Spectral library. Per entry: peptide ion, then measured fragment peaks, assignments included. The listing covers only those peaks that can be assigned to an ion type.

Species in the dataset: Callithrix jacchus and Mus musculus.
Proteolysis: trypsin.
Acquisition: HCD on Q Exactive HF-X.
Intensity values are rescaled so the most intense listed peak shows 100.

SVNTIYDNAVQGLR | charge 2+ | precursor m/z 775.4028
136.075/12% (imm Y)
159.113/27% (a2+)
175.119/21% (y1+)
186.124/5% (int(VN-CO))
187.107/18% (b2+)
187.144/4% (int(TI-CO))
188.103/8% (int(NT-CO))
197.128/5% (int(TI-H2O))
198.087/20% (int(NT-H2O))
214.119/4% (int(VN))
215.139/7% (int(TI))
216.097/22% (int(NT))
228.133/4% (int(VQ))
301.151/10% (b3+)
311.171/7% (int(NTI-H2O))
329.181/5% (int(NTI))
345.223/10% (y3+)
384.186/35% (b4-H2O+)
402.199/20% (b4+)
473.284/11% (y4+)
497.270/9% (b5-H2O+)
572.352/8% (y5+)
643.385/5% (y6+)
757.435/25% (y7+)
872.457/25% (y8+)
1035.520/100% (y9+)
1148.604/17% (y10+)
1249.660/9% (y11+)
1363.674/5% (y12+)
Match confidence: near certain, 99%

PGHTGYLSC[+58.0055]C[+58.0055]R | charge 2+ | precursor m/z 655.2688
110.071/100% (imm H)
136.076/13% (imm Y)
159.076/17% (int(TG))
175.119/23% (y1+)
195.088/16% (int(GH))
239.114/12% (int(HT))
292.140/25% (b3+)
393.187/8% (b4+)
569.224/29% (y9-H2O++)
578.233/19% (y9++)
584.178/14% (y4+)
597.733/8% (y10-H2O++)
646.264/24% (precursor-H2O++)
646.757/9% (precursor-NH3++)
697.261/13% (y5+)
860.325/9% (y6+)
917.349/48% (y7+)
1018.393/47% (y8+)
Match confidence: near certain, 99%